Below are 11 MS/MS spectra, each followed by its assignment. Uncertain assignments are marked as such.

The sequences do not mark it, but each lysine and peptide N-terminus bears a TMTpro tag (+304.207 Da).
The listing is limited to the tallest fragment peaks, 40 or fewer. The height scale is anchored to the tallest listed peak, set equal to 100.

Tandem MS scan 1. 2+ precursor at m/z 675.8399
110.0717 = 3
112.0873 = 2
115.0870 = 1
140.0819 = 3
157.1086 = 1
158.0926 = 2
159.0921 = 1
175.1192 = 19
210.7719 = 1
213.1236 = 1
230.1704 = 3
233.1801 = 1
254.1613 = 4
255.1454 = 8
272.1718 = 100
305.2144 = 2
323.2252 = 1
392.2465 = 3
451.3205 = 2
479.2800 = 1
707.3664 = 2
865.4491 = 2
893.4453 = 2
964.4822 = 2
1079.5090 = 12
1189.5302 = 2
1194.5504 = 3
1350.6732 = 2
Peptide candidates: {"SSGGGGWADPR": "95%"}
Theoretical neutral mass: 1349.6649 Da; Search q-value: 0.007; Neutral mass: 1349.665 Da; Order taken from the database: none
Peak labels: y2 272.1718, y1 175.1192, b9 1079.5090, y2-NH3 255.1454, y2-H2O 254.1613, b1 392.2465, y1-NH3 158.0926, cleaved tag 305.2144, b6 707.3664, a7 865.4491, b7 893.4453, p 1350.6732, b8 964.4822, Imm-R-NH3 112.0873, b2 479.2800, Imm-W 159.0921, y1-H2O 157.1086

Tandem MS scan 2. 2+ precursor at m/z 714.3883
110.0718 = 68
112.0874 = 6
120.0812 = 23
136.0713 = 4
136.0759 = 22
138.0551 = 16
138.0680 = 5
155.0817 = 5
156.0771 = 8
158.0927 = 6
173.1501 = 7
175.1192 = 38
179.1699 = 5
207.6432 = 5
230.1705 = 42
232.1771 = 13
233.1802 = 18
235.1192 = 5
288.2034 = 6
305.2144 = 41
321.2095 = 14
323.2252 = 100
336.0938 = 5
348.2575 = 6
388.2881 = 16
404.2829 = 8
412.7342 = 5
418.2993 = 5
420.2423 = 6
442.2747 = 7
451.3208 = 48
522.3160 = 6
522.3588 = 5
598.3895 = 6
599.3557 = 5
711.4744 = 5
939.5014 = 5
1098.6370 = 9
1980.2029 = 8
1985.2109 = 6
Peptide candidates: no confident match
Neutral mass: 1426.762 Da

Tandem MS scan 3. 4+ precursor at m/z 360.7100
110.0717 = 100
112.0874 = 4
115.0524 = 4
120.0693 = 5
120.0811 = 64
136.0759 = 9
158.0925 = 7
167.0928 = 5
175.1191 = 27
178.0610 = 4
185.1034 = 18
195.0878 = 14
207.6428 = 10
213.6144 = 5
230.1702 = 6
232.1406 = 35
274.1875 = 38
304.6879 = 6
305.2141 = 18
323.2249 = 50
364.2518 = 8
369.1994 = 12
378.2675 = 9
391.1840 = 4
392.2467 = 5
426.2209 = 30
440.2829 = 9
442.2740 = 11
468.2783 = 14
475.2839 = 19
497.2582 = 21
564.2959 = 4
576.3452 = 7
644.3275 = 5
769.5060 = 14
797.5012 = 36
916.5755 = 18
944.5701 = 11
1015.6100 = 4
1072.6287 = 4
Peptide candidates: unassigned
Neutral mass: 1438.811 Da

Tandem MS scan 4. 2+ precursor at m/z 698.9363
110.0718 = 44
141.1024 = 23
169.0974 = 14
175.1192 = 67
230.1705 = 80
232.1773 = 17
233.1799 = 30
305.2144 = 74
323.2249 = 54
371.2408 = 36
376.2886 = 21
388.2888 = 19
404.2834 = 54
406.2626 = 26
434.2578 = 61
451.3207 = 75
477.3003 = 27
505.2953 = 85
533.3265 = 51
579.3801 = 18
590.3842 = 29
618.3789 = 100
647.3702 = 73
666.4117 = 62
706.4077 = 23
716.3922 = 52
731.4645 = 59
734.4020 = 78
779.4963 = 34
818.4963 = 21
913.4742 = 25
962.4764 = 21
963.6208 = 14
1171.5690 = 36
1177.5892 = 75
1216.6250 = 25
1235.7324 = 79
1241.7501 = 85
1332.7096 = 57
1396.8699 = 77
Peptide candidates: {"EAIISQK": "95%"}
Theoretical neutral mass: 1395.8583 Da; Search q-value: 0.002; Neutral mass: 1395.858 Da; Order taken from the database: none
Peak labels: b3 618.3789, b2 505.2953, p 1396.8699, y1 451.3207, cleaved tag 305.2144, y3 666.4117, b1 434.2578, b4 731.4645, y4 779.4963, a3 590.3842, a2 477.3003, a1 406.2626, b5 818.4963, y2 579.3801, y6 963.6208

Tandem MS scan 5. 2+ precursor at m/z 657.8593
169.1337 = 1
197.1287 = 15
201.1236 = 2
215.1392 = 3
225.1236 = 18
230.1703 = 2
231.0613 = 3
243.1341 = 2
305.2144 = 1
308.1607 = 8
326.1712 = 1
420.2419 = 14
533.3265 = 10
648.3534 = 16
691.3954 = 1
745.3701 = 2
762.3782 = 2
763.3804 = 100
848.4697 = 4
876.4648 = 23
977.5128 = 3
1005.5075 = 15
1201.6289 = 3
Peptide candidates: no reliable match
Neutral mass: 1313.704 Da

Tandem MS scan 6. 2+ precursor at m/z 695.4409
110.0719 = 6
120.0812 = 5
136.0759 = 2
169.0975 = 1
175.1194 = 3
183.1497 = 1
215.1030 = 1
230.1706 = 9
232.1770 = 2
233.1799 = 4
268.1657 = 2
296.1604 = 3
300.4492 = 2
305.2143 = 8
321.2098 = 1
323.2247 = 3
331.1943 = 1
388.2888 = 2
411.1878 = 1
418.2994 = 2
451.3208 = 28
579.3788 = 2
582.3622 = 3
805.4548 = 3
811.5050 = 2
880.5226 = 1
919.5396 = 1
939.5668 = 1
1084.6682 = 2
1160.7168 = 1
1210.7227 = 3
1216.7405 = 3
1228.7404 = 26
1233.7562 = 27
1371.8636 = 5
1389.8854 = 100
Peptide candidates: unknown
Neutral mass: 1388.867 Da

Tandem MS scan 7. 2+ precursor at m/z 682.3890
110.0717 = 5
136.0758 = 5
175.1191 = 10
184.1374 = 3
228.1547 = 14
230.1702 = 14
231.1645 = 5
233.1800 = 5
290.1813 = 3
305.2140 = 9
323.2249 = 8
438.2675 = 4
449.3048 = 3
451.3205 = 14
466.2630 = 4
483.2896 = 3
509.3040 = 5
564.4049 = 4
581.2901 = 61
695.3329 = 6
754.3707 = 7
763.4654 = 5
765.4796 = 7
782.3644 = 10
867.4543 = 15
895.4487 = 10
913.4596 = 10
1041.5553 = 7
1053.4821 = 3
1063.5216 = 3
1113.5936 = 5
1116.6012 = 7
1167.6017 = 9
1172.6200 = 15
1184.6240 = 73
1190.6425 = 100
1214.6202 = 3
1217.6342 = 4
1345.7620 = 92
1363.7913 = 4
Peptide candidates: unidentified
Neutral mass: 1362.763 Da

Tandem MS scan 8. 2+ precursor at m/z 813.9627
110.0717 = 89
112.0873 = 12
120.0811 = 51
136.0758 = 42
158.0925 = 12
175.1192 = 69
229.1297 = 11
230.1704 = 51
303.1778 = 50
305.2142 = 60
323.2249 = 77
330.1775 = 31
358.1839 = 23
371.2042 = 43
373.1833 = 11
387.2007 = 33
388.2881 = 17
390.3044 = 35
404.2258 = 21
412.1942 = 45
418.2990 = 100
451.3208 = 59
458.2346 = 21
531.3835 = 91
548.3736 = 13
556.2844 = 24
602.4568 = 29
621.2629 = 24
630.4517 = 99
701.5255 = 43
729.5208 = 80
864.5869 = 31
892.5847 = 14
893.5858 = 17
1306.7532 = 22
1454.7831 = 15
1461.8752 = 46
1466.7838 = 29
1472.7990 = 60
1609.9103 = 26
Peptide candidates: not identified
Neutral mass: 1625.911 Da

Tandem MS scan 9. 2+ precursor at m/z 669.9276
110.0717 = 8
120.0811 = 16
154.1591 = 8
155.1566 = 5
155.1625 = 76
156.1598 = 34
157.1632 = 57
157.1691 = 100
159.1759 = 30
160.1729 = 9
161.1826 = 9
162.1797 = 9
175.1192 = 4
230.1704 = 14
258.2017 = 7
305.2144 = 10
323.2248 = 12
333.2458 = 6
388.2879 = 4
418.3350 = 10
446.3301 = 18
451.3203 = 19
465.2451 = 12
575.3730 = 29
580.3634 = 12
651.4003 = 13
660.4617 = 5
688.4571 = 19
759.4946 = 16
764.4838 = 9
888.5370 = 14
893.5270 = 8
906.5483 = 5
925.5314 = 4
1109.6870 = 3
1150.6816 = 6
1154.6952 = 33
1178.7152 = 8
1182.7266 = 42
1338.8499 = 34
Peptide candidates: no reliable match
Neutral mass: 1337.841 Da

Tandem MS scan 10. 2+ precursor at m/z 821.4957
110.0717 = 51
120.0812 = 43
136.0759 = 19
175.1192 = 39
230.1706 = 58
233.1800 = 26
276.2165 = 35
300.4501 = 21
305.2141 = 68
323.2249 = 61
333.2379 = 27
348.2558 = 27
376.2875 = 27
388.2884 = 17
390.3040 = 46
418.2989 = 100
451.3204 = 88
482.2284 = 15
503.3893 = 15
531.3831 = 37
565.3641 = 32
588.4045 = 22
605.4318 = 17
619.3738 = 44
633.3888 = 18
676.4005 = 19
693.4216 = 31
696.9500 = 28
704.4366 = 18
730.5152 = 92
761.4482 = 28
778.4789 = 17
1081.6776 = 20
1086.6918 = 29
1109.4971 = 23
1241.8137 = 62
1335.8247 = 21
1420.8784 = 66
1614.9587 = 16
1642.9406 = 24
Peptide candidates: no confident match
Neutral mass: 1640.977 Da

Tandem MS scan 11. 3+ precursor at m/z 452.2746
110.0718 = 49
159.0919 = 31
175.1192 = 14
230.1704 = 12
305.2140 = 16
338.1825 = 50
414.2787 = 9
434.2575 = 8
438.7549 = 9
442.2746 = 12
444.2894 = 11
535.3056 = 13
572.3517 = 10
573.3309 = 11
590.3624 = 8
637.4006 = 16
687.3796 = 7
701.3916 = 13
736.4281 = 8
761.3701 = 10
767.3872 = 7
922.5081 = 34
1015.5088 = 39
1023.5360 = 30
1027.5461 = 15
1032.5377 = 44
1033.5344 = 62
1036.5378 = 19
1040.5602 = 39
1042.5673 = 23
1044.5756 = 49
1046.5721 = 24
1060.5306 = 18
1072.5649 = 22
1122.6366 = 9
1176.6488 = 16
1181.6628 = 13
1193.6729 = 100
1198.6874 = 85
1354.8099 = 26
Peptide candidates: unknown
Neutral mass: 1353.802 Da

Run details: The sample material stems from Homo sapiens. Cleavage enzyme: trypsin. Instrument: Q Exactive HF-X. These are deconvoluted peaks, so an ion of higher charge, the precursor included, can appear at its 1+ m/z.